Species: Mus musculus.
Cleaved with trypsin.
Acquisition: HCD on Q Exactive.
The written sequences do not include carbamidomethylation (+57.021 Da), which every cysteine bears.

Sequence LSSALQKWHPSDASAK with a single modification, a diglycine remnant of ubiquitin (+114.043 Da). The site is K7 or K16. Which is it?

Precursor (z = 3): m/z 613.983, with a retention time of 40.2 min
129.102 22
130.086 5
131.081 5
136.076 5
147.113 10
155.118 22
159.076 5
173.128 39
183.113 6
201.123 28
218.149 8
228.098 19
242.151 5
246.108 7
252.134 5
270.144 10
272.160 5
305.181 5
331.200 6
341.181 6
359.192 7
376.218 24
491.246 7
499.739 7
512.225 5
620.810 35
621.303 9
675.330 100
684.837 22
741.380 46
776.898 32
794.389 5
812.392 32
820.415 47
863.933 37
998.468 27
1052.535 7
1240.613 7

When tested against y_7 at 675.330, y_8 at 812.392 and y_9 at 998.468, the placement at K7 holds and the placement at K16 does not. Assigned site K7: LSSALQK[GG]WHPSDASAK.

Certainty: 0.99
Ion assignments: 147.113 is y_1, 218.149 is y_2, 305.181 is y_3, 376.218 is y_4, 491.246 is y_5, 675.330 is y_7, 812.392 is y_8, 998.468 is y_9, 499.739 is y_9 2+, 1240.613 is y_10, 620.810 is y_10 2+, 684.837 is y_11 2+, 741.380 is y_12 2+, 776.898 is y_13 2+, 820.415 is y_14 2+, 863.933 is y_15 2+, 201.123 is b_2, 359.192 is b_4, 129.102 is y_1-H2O, 130.086 is y_1-NH3, 794.389 is y_8-H2O, 183.113 is b_2-H2O, 270.144 is b_3-H2O, 341.181 is b_4-H2O, 173.128 is a_2, 331.200 is a_4, 131.081 is int SA-CO, 159.076 is int SA, 228.098 is int SSA-H2O, 242.151 is int LQ, 246.108 is int SSA, 272.160 is int SAL